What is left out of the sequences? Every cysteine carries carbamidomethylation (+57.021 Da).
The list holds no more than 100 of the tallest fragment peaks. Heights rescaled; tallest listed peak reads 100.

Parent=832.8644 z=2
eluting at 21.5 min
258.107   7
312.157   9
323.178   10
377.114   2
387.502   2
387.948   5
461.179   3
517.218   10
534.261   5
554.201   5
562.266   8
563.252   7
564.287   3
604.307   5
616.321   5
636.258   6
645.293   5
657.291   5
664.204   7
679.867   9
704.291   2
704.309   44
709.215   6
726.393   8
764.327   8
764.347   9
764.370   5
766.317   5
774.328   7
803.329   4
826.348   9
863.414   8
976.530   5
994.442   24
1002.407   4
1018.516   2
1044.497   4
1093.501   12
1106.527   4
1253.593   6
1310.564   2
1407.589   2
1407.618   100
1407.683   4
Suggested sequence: EQPGCVMVCTDAAAR (confidence 99%)
Calculated monoisotopic mass: 1663.7116 Da
Error: +1.6 ppm
Taxon: Chlamydomonas reinhardtii
Precursor neutral mass: 1663.714 Da
Order not fixed by the main ion series: E1-Q2, G4-C5, T10-R15
Assignments:
258.11 b2
377.11 CTD internal
554.20 b5-H2O
604.31 y6
704.31 y13^2
764.33 y7
863.41 y8
994.44 y9
1093.50 y10
1310.56 y12
1407.62 y13

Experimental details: This one is from Chlamydomonas reinhardtii. The study asks how mitochondrial complex I, including the ferredoxin bridge and carbonic anhydrase domain, is assembled in Chlamydomonas reinhardtii, focusing on the assembly factor NDUFAF3. Mitochondria from a strain with C-terminally 3xFLAG-tagged NDUFAF3 were used for anti-FLAG immunoprecipitations, compared with wild-type mitochondria. Protein G immunoprecipitations with or without TYKY antibodies were also run, and interacting proteins were identified by mass spectrometry. Sample conditions: material: purified mitochondria; extract: immunoprecipitation eluate. Protein digestion was performed with trypsin. Spectra from Q Exactive.